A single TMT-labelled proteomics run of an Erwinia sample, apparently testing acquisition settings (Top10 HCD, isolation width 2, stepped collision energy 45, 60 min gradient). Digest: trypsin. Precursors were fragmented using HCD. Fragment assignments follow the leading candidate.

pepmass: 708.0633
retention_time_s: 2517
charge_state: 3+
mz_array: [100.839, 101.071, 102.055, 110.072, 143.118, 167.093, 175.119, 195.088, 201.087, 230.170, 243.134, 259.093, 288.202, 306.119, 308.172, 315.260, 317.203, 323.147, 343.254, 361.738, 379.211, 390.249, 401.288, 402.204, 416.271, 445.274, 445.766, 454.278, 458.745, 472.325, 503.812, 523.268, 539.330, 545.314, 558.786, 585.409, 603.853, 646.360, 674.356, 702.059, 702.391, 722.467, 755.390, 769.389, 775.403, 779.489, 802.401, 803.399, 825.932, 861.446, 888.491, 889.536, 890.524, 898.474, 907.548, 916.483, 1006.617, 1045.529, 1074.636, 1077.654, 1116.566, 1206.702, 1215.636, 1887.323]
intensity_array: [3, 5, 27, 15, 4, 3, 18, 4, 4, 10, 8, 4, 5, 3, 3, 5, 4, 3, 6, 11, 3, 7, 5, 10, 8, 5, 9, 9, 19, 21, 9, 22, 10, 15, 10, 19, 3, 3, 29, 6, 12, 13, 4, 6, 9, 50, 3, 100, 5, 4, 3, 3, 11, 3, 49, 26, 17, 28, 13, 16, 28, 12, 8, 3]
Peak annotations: y1 = 175.119, y2 = 288.202, y3 = 401.288, y4 = 472.325, y5 = 585.409, y6 = 722.467, y6(2+) = 361.738, y7 = 779.489, y7(2+) = 390.249, y8 = 907.548, y8(2+) = 454.278, y9 = 1006.617, y9(2+) = 503.812, y10 = 1077.654, y10(2+) = 539.330, y11 = 1206.702, y11(2+) = 603.853, b1 = 317.203, b2 = 416.271, b3 = 545.314, b4 = 674.356, b5 = 803.399, b6 = 916.483, b7 = 1045.529, b8 = 1116.566, b9 = 1215.636, b12(2+) = 769.389, b13(2+) = 825.932, b14(2+) = 861.446, y8-NH3 = 890.524, y8-NH3(2+) = 445.766, b6-H2O = 898.474, a4 = 646.360, a5 = 775.403, a6 = 888.491, precursor-H2O(3+) = 702.059, precursor-NH3(3+) = 702.391, int GH-CO = 167.093, int GH = 195.088, int EA = 201.087, int EI = 243.134, int EE = 259.093, int GHL = 308.172, int QGH = 323.147, int GHLA = 379.211, imm Q = 101.071, imm E = 102.055, imm H = 110.072, cleaved tag = 230.170
Best hit: (tmt)-SVEEEIEAVQGHLALLR (firm, 99%)
Monoisotopic mass: 2121.1633 Da | Mass error: +2.3 ppm | Share of listed intensity explained: 86% | Bond coverage: 16 of 16 | Measured neutral mass: 2121.168 Da | Residues whose order the peaks leave open: none